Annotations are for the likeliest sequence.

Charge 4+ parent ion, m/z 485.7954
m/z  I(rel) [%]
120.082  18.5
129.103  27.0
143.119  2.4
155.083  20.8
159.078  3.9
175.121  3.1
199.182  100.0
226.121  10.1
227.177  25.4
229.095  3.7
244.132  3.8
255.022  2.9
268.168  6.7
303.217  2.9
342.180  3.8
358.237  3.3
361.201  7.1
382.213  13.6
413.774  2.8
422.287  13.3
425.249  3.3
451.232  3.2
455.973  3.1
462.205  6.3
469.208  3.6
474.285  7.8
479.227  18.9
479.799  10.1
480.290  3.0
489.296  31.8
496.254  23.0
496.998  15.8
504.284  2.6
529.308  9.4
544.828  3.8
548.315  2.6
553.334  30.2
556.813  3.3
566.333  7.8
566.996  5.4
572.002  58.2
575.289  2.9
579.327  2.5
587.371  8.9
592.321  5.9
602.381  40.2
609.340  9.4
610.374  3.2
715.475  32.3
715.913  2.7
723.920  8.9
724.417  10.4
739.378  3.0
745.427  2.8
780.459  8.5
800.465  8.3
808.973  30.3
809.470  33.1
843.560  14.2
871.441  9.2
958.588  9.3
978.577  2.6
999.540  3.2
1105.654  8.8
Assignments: 120.082 (F immonium) | 129.103 (y1-H2O) | 155.083 (int PG) | 199.182 (a2) | 227.177 (b2) | 229.095 (int NN) | 244.132 (int DK) | 268.168 (int IPG) | 303.217 (y2) | 342.180 (int LNN) | 358.237 (y5²⁺) | 382.213 (int PGLN) | 413.774 (y6-NH3²⁺) | 422.287 (y6²⁺) | 479.799 (y7²⁺) | 489.296 (y3) | 496.254 (int PGLNN) | 504.284 (int LFDK) | 553.334 (y8²⁺) | 572.002 (y14³⁺) | 602.381 (y4) | 609.340 (int PGLNNL) | 715.475 (y5) | 723.920 (y11²⁺) | 724.417 (y11²⁺ isotope) | 780.459 (y12²⁺) | 800.465 (y13-NH3²⁺) | 808.973 (y13²⁺) | 809.470 (y13²⁺ isotope) | 843.560 (y6) | 958.588 (y7) | 1105.654 (y8)
Proposed sequence: LIPGLNNLFDKLIWRK
Confidence: very high
Modified residues: none
Formula: C93H150N24O21
Theoretical neutral mass: 1939.1407 Da
Mass error: +6.0 ppm
Share of listed intensity explained: 78%
From protein: Short transient receptor potential channel 4-associated protein (TRPC4AP, Q8TEL6)
Position in protein: 416-431
Measured neutral mass: 1939.152 Da

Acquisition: Sampled organism(s): Homo sapiens. Proteolysis: trypsin. The data were collected using HCD fragmentation.